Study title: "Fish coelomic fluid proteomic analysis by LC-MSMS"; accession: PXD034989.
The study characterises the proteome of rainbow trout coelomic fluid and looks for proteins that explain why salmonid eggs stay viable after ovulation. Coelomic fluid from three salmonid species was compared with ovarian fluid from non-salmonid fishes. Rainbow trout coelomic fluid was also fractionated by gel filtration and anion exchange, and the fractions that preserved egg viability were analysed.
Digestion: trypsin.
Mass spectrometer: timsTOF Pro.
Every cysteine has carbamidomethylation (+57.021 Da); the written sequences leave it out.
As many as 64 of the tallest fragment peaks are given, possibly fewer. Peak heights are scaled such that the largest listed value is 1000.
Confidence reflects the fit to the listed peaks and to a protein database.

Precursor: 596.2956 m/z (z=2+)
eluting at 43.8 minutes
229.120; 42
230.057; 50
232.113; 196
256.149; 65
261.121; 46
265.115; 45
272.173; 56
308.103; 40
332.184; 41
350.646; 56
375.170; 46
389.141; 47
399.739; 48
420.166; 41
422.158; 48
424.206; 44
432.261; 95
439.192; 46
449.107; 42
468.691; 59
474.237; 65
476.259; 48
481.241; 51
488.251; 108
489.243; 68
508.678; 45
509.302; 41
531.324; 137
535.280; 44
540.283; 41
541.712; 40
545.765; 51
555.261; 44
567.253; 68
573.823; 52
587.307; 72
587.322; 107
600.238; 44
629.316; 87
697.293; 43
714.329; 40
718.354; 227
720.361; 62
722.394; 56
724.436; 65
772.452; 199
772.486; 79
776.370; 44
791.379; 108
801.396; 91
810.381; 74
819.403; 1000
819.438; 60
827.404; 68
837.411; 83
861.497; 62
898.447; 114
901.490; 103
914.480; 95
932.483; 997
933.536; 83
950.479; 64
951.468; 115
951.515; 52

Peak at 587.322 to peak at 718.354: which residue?
The observed gap, 131.032, agrees with the residue mass of methionine (M), 131.040.

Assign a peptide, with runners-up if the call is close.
{"CVITMVSEPR": "very high"}

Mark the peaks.
y2 at 272.173; y4 at 488.251; y5 at 587.322; y6 at 718.354; y7 at 819.403; y8 at 932.483; b4 at 474.237; b7 at 791.379; y7-H2O at 801.396; y8-H2O at 914.480; a2 at 232.113
Probably co-isolated: NSEHVFLAFK, 2+, precursor 596.31. Ions: b5 at 567.253; y6 at 724.436; b7 at 827.404; y7 at 861.497; b8 at 898.447